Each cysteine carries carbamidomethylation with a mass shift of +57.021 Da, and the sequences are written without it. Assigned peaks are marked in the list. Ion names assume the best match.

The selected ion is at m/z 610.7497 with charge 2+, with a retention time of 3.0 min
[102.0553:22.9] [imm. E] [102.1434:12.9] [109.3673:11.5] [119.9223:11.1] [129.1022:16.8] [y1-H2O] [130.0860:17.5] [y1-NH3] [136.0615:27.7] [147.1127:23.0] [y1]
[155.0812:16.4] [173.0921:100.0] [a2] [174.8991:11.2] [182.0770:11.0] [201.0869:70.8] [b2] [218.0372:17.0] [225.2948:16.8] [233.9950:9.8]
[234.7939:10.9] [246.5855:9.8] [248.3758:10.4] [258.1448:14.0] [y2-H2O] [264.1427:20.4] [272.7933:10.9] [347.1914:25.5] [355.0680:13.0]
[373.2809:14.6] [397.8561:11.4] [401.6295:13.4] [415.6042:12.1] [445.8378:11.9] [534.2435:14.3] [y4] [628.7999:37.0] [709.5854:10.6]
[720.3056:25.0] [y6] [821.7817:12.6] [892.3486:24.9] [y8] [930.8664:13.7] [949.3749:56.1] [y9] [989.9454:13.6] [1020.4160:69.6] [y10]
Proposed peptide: AEAGGDGEEEEK
Reliability: 99%
Modifications: none
Monoisotopic mass: 1219.4841 Da
Intensity explained: 53%
Cleavages seen: 6 of 11
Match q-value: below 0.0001
Residues whose order the peaks leave open: A1-E2, G5-D6, G7-E8

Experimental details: The sample: organism: Arabidopsis thaliana; strain: Col-0; material: purified chloroplasts from rosette leaves; time: about 9 weeks after sowing; medium: potting mix, short day (10 h light); extract: PreOmics iST lysis, S-trap tryptic digest. Proteins were proteolysed with trypsin. Spectra were recorded on Q Exactive HF using HCD fragmentation.